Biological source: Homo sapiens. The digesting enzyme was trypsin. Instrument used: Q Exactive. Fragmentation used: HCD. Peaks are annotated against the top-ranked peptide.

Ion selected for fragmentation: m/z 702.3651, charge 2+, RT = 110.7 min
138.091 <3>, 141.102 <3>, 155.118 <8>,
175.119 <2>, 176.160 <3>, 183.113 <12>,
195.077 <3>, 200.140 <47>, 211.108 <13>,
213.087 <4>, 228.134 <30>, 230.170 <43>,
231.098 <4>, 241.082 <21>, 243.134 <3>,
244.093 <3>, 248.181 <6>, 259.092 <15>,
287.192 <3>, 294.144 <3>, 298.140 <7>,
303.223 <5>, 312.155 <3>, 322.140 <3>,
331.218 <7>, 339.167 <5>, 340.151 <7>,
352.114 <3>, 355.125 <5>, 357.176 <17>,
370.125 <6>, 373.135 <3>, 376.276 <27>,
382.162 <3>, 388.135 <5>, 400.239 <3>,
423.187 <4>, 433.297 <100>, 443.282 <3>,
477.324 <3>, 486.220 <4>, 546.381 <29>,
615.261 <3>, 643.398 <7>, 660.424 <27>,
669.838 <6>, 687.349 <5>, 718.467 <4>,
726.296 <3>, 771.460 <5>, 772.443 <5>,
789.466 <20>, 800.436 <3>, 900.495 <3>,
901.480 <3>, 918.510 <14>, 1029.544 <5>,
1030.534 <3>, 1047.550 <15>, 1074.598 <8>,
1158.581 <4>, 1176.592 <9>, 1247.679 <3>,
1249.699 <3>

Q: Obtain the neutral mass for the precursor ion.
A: Neutral mass = 2 × (m/z − 1.00728) = 1402.716 Da.

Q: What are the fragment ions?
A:
a2+ 200.140
b2-NH3+ 211.108
b2+ 228.134
whole tag 230.170
EE-CO internal 231.098
EE-H2O internal 241.082
LE internal 243.134
EN internal 244.093
EE internal 259.092
b3-H2O+ 339.167
b3-NH3+ 340.151
EEN-H2O internal 355.125
b3+ 357.176
EEE-H2O internal 370.125
EEN internal 373.135
y1+ 376.276
EEE internal 388.135
y2+ 433.297
b4+ 486.220
y3+ 546.381
b5+ 615.261
y4-NH3+ 643.398
y4+ 660.424
b6-H2O+ 726.296
y5-H2O+ 771.460
y5-NH3+ 772.443
y5+ 789.466
y6-H2O+ 900.495
y6-NH3+ 901.480
y6+ 918.510
y7-H2O+ 1029.544
y7-NH3+ 1030.534
y7+ 1047.550
y8-H2O+ 1158.581
y8+ 1176.592

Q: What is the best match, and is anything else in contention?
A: NLEEEENLGK[TMT6plex]
Confidence: firm
Alternative assignments: none close